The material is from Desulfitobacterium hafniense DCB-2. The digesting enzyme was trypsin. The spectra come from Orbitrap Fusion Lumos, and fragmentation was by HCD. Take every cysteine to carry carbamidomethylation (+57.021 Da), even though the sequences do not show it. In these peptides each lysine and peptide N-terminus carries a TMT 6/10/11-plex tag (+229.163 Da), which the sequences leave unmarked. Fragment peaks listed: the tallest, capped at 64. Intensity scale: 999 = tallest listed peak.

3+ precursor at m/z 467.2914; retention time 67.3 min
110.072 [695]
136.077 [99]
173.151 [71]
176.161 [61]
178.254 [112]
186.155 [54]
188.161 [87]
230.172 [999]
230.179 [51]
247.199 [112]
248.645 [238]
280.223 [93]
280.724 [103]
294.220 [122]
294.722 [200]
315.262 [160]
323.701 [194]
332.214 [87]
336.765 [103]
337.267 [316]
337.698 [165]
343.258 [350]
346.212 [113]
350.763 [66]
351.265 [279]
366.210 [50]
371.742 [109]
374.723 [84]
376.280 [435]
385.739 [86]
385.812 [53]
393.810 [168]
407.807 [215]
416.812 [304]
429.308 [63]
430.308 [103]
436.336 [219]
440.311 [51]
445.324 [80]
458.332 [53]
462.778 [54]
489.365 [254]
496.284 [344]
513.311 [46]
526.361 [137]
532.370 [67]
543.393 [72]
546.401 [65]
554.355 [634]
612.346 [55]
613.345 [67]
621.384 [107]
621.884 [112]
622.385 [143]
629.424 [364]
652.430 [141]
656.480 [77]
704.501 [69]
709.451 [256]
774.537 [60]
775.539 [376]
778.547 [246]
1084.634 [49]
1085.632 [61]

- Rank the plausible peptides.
  IPNHGYLK - confident

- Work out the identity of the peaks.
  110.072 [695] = immonium H
136.077 [99] = immonium Y
173.151 [71] = unassigned
176.161 [61] = unassigned
178.254 [112] = unassigned
186.155 [54] = unassigned
188.161 [87] = unassigned
230.172 [999] = whole tag
230.179 [51] = unassigned
247.199 [112] = unassigned
248.645 [238] = unassigned
280.223 [93] = unassigned
280.724 [103] = unassigned
294.220 [122] = unassigned
294.722 [200] = unassigned
315.262 [160] = a1
323.701 [194] = unassigned
332.214 [87] = unassigned
336.765 [103] = unassigned
337.267 [316] = unassigned
337.698 [165] = b4-NH3++
343.258 [350] = b1
346.212 [113] = b4++
350.763 [66] = unassigned
351.265 [279] = unassigned
366.210 [50] = b5-NH3++
371.742 [109] = unassigned
374.723 [84] = b5++
376.280 [435] = y1
385.739 [86] = unassigned
385.812 [53] = unassigned
393.810 [168] = unassigned
407.807 [215] = unassigned
416.812 [304] = unassigned
429.308 [63] = unassigned
430.308 [103] = unassigned
436.336 [219] = unassigned
440.311 [51] = b2
445.324 [80] = unassigned
458.332 [53] = unassigned
462.778 [54] = unassigned
489.365 [254] = y2
496.284 [344] = unassigned
513.311 [46] = unassigned
526.361 [137] = a3
532.370 [67] = unassigned
543.393 [72] = unassigned
546.401 [65] = unassigned
554.355 [634] = b3
612.346 [55] = unassigned
613.345 [67] = unassigned
621.384 [107] = unassigned
621.884 [112] = unassigned
622.385 [143] = unassigned
629.424 [364] = unassigned
652.430 [141] = y3
656.480 [77] = unassigned
704.501 [69] = unassigned
709.451 [256] = y4
774.537 [60] = unassigned
775.539 [376] = unassigned
778.547 [246] = unassigned
1084.634 [49] = unassigned
1085.632 [61] = unassigned

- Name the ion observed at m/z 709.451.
  The peak at m/z 709.451 belongs to y4, i.e. the last 4 residues (GYLK), charge 1+.

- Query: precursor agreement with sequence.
  The m/z should be 467.2869 in theory, so the error is +9.6 ppm.

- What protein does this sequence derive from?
  Uracil-DNA glycosylase (ung, B8FSV8), residues 104 to 111.

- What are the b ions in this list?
  b1, b2, b3, b4 and b5.